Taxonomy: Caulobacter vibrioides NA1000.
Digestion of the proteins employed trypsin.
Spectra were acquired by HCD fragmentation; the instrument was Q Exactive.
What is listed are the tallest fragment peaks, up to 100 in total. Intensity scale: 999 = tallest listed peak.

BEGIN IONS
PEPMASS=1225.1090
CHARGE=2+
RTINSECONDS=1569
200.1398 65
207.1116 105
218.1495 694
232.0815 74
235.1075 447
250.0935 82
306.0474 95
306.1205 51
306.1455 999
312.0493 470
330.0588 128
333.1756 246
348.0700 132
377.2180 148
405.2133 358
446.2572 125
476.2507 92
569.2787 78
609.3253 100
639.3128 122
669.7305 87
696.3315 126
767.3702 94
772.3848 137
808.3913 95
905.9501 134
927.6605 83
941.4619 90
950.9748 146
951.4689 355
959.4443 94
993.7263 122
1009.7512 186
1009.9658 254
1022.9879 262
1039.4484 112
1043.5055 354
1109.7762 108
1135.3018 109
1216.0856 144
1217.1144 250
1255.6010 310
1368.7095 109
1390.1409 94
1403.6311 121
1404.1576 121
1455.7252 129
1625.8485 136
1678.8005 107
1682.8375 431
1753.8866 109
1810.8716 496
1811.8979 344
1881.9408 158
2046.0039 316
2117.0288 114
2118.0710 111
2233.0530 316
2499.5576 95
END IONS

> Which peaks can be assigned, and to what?
218.1495 y2, 333.1756 y3, 446.2572 y4, 609.3253 y5, 772.3848 y6, 1043.5055 y8, 1255.6010 y10, 1455.7252 y12, 1625.8485 y14, 1682.8375 y15, 1753.8866 y16, 1810.8716 y17, 905.9501 y17++, 1881.9408 y18, 941.4619 y18++, 1022.9879 y19++, 235.1075 b2, 306.1455 b3, 405.2133 b4, 639.3128 b6, 696.3315 b7, 767.3702 b8, 2117.0288 b20, 200.1398 y2-H2O, 207.1116 a2, 377.2180 a4, 1216.0856 precursor-H2O++

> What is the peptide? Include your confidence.
#1 AYAVYAGAGGLSLPDRDYYLDAK - 99%

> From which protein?
Zinc metalloprotease (CCNA_03619, A0A0H3CCN8), residues 201 to 223.